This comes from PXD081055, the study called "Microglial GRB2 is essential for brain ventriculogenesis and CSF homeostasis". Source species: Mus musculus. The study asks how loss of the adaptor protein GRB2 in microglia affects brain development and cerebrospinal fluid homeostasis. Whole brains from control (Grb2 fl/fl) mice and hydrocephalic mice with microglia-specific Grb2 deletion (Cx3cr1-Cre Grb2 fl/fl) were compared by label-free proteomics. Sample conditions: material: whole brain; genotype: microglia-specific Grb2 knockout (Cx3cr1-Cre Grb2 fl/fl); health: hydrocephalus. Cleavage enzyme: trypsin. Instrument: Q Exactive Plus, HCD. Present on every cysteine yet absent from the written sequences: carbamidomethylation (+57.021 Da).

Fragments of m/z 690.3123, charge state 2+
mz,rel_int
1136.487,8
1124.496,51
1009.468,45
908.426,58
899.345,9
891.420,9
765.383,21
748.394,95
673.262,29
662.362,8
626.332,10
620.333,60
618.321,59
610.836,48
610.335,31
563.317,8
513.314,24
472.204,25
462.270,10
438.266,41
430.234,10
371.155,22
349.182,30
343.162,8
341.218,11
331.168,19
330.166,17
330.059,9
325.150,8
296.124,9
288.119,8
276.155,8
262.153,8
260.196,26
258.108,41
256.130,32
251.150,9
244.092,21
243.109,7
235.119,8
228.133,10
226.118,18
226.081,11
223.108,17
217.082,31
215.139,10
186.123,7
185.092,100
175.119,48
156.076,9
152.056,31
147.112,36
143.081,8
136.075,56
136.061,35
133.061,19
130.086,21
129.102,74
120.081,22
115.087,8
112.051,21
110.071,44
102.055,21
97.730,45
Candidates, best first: {"[Acetyl]-AAADTCGAGTLSSR": "firm, 99%"}
Mods: acetylation on the N-terminus | Chemical formula: C53H90N18O23S | Error: -3.4 ppm | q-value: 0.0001 | Protein: Elongator complex protein 4 (Elp4, Q9ER73) | Protein positions: 2-15 | Observed mass: 1378.610 Da | Order not shown by the fragments: A1-A2, G7-A8
Peak labels: y1 at 175.119 | b2 at 185.092 | a3 at 228.133 | b3 at 256.130 | internal AAD at 258.108 | y2 at 262.153 | internal ADT at 288.119 | y3-H2O at 331.168 | a4 at 343.162 | y3 at 349.182 | b4 at 371.155 | y4 at 462.270 | b5 at 472.204 | y5 at 563.317 | y6 at 620.333 | y8 at 748.394 | y9 at 908.426 | y10 at 1009.468 | y11 at 1124.496